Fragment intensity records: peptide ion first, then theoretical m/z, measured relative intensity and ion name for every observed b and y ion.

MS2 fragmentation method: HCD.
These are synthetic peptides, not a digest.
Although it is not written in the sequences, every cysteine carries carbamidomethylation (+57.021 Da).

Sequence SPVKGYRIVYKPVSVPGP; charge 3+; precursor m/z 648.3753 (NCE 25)
moz 116.071 rel 9 ion y1
moz 173.092 rel 6 ion y2
moz 185.092 rel 2 ion b2
moz 270.145 rel 93 ion y3
moz 284.160 rel 3 ion b3
moz 369.213 rel 2 ion y4
moz 412.255 rel 2 ion b4
moz 582.332 rel 1 ion b10++
moz 646.380 rel 2 ion b11++
moz 744.440 rel 3 ion b13++
moz 766.435 rel 4 ion y14++
moz 787.956 rel 4 ion b14++
moz 830.483 rel 4 ion y15++
moz 837.490 rel 100 ion b15++
moz 880.017 rel 2 ion y16++
moz 914.528 rel 6 ion b17++
moz 1000.594 rel 1 ion b9
moz 1163.657 rel 2 ion b10

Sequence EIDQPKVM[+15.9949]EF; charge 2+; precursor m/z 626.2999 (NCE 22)
moz 166.086 rel 52 ion y1
moz 243.134 rel 25 ion b2
moz 295.129 rel 16 ion y2
moz 442.164 rel 16 ion y3
moz 486.219 rel 13 ion b4
moz 543.760 rel 26 ion b9++
moz 766.380 rel 100 ion y6
moz 957.471 rel 25 ion b8
moz 1009.466 rel 38 ion y8

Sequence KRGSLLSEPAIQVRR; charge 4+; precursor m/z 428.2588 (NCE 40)
moz 175.119 rel 31 ion y1
moz 215.132 rel 1 ion b4++
moz 271.674 rel 3 ion b5++
moz 279.677 rel 3 ion y4++
moz 280.512 rel 5 ion y7+++
moz 285.203 rel 2 ion b2
moz 328.216 rel 2 ion b6++
moz 331.220 rel 2 ion y2
moz 336.219 rel 8 ion y5++
moz 342.225 rel 2 ion b3
moz 371.732 rel 23 ion b7++
moz 420.264 rel 100 ion y7++
moz 429.257 rel 7 ion b4
moz 430.288 rel 3 ion y3
moz 484.780 rel 6 ion b9++
moz 528.301 rel 36 ion y9++
moz 542.341 rel 24 ion b5
moz 558.347 rel 5 ion y4
moz 584.844 rel 4 ion y10++
moz 655.425 rel 8 ion b6
moz 671.431 rel 4 ion y5
moz 742.468 rel 7 ion y6
moz 839.521 rel 5 ion y7
moz 871.500 rel 2 ion b8

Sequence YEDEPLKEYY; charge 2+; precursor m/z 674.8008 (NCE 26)
moz 182.081 rel 65 ion y1
moz 293.113 rel 73 ion b2
moz 345.145 rel 23 ion y2
moz 406.713 rel 5 ion y6++
moz 408.140 rel 38 ion b3
moz 474.187 rel 1 ion y3
moz 502.732 rel 10 ion b8++
moz 537.183 rel 26 ion b4
moz 584.264 rel 12 ion b9++
moz 602.282 rel 20 ion y4
moz 634.235 rel 2 ion b5
moz 715.366 rel 6 ion y5
moz 747.320 rel 9 ion b6
moz 812.419 rel 100 ion y6
moz 875.415 rel 21 ion b7
moz 941.461 rel 17 ion y7
moz 1004.457 rel 55 ion b8
moz 1056.488 rel 74 ion y8
moz 1167.520 rel 60 ion b9
moz 1185.531 rel 16 ion y9

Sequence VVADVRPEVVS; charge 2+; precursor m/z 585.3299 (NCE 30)
moz 106.050 rel 5 ion y1
moz 199.144 rel 58 ion b2
moz 205.118 rel 14 ion y2
moz 270.181 rel 5 ion b3
moz 385.208 rel 4 ion b4
moz 433.740 rel 6 ion b8++
moz 483.274 rel 7 ion b9++
moz 530.282 rel 4 ion y5
moz 640.378 rel 6 ion b6
moz 686.383 rel 8 ion y6
moz 785.452 rel 39 ion y7
moz 866.473 rel 39 ion b8
moz 900.479 rel 18 ion y8
moz 965.541 rel 55 ion b9
moz 971.516 rel 100 ion y9
moz 1064.610 rel 6 ion b10
moz 1070.584 rel 9 ion y10

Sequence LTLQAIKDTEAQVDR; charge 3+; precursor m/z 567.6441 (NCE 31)
moz 175.119 rel 24 ion y1
moz 215.139 rel 46 ion b2
moz 290.146 rel 10 ion y2
moz 294.659 rel 2 ion y5++
moz 389.214 rel 25 ion y3
moz 456.282 rel 2 ion b4
moz 517.273 rel 25 ion y4
moz 527.319 rel 9 ion b5
moz 531.265 rel 36 ion y9++
moz 587.807 rel 16 ion y10++
moz 588.310 rel 59 ion y5
moz 623.325 rel 57 ion y11++
moz 640.403 rel 2 ion b6
moz 656.859 rel 2 ion b12++
moz 687.355 rel 51 ion y12++
moz 717.353 rel 17 ion y6
moz 743.897 rel 100 ion y13++
moz 794.420 rel 66 ion y14++
moz 818.400 rel 21 ion y7
moz 883.525 rel 2 ion b8
moz 933.427 rel 52 ion y8
moz 984.572 rel 2 ion b9
moz 1061.522 rel 37 ion y9
moz 1113.615 rel 3 ion b10
moz 1174.606 rel 11 ion y10
moz 1184.652 rel 2 ion b11
moz 1245.643 rel 14 ion y11
moz 1312.711 rel 2 ion b12

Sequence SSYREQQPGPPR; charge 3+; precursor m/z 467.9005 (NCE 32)
moz 175.071 rel 12 ion b2
moz 175.119 rel 4 ion y1
moz 185.116 rel 2 ion y3++
moz 262.153 rel 19 ion y5++
moz 272.172 rel 3 ion y2
moz 369.224 rel 15 ion y3
moz 376.172 rel 6 ion b6++
moz 426.246 rel 22 ion y4
moz 440.201 rel 2 ion b7++
moz 494.236 rel 4 ion b4
moz 523.299 rel 100 ion y5
moz 532.783 rel 4 ion y9++
moz 614.315 rel 20 ion y10++
moz 623.278 rel 6 ion b5
moz 651.357 rel 2 ion y6
moz 657.831 rel 6 ion y11++
moz 751.337 rel 22 ion b6
moz 879.396 rel 11 ion b7

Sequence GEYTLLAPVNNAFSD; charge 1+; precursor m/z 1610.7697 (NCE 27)
moz 564.266 rel 3 ion b5
moz 667.268 rel 3 ion y6
moz 677.350 rel 5 ion b6
moz 748.388 rel 16 ion b7
moz 863.389 rel 100 ion y8
moz 934.427 rel 31 ion y9
moz 944.509 rel 5 ion b9
moz 1047.510 rel 6 ion y10
moz 1058.552 rel 2 ion b10
moz 1160.595 rel 2 ion y11
moz 1172.595 rel 4 ion b11
moz 1243.632 rel 6 ion b12
moz 1390.700 rel 4 ion b13
moz 1477.732 rel 2 ion b14

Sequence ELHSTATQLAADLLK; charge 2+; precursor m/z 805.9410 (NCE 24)
moz 147.113 rel 8 ion y1
moz 260.197 rel 8 ion y2
moz 373.281 rel 11 ion y3
moz 380.193 rel 44 ion b3
moz 467.225 rel 13 ion b4
moz 488.308 rel 7 ion y4
moz 526.772 rel 3 ion b10++
moz 559.345 rel 8 ion y5
moz 562.291 rel 2 ion b11++
moz 568.273 rel 7 ion b5
moz 619.804 rel 10 ion b12++
moz 630.382 rel 10 ion y6
moz 639.310 rel 10 ion b6
moz 684.878 rel 100 ion y13++
moz 740.357 rel 3 ion b7
moz 741.420 rel 11 ion y14++
moz 743.466 rel 7 ion y7
moz 868.416 rel 5 ion b8
moz 871.525 rel 7 ion y8
moz 972.572 rel 16 ion y9
moz 981.500 rel 5 ion b9
moz 1043.609 rel 16 ion y10
moz 1052.537 rel 5 ion b10
moz 1123.574 rel 2 ion b11
moz 1144.657 rel 21 ion y11
moz 1231.689 rel 36 ion y12
moz 1238.601 rel 7 ion b12
moz 1351.685 rel 5 ion b13
moz 1368.748 rel 3 ion y13
moz 1464.769 rel 3 ion b14

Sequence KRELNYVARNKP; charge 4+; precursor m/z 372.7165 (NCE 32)
moz 116.071 rel 100 ion y1
moz 207.627 rel 2 ion b3++
moz 244.166 rel 2 ion y2
moz 264.169 rel 3 ion b4++
moz 283.164 rel 1 ion y7+++
moz 285.203 rel 2 ion b2
moz 293.177 rel 16 ion y5++
moz 321.190 rel 3 ion b5++
moz 342.711 rel 20 ion y6++
moz 358.208 rel 3 ion y3
moz 377.552 rel 1 ion b9+++
moz 402.722 rel 6 ion b6++
moz 414.246 rel 6 ion b3
moz 415.567 rel 2 ion b10+++
moz 424.243 rel 18 ion y7++
moz 453.921 rel 5 ion y11+++
moz 481.264 rel 5 ion y8++
moz 514.310 rel 4 ion y4
moz 527.330 rel 10 ion b4
moz 585.347 rel 25 ion y5
moz 622.847 rel 12 ion b10++
moz 641.373 rel 8 ion b5
moz 684.415 rel 10 ion y6
moz 804.436 rel 3 ion b6
moz 847.478 rel 3 ion y7